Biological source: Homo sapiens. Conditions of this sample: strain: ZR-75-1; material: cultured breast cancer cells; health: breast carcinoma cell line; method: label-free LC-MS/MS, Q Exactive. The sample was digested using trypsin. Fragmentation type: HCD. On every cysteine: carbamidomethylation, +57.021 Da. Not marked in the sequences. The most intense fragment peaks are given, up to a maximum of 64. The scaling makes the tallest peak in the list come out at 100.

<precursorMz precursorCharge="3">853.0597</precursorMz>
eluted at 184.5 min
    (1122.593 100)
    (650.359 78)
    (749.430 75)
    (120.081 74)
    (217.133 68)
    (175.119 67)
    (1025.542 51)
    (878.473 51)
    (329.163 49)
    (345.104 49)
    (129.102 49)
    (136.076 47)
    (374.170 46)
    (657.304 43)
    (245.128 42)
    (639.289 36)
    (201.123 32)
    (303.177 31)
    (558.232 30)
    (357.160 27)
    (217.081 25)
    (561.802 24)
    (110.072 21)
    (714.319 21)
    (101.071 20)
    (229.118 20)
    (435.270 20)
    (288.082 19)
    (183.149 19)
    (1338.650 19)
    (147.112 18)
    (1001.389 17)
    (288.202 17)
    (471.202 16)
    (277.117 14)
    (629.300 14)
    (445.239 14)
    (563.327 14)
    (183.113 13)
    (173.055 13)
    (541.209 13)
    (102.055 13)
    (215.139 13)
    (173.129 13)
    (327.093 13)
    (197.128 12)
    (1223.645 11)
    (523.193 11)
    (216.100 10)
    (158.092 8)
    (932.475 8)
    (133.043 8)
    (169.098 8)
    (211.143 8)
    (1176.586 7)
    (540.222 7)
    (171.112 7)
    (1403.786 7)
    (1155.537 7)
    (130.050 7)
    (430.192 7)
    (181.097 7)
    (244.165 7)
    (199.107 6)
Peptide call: (+42.01)-M(+15.99)CINSVGNGDIDTPFEVSQFLR
Estimated confidence: 99%
Modifications: acetylation on the N-terminus and oxidation on M1
Molecular formula: C109H169N29O38S2
Calculated monoisotopic mass: 2556.1625 Da
Measured neutral mass: 2556.157 Da
Fragment matches:
175.119	y1
288.202	y2
435.270	y3
563.327	y4
650.359	y5
749.430	y6
878.473	y7
1025.542	y8
1122.593	y9
561.802	y9²⁺
1223.645	y10
1338.650	y11
158.092	y1-NH3
374.170	int(PFE)
101.071	Q immonium
102.055	E immonium
120.081	F immonium
133.043	C(cam) immonium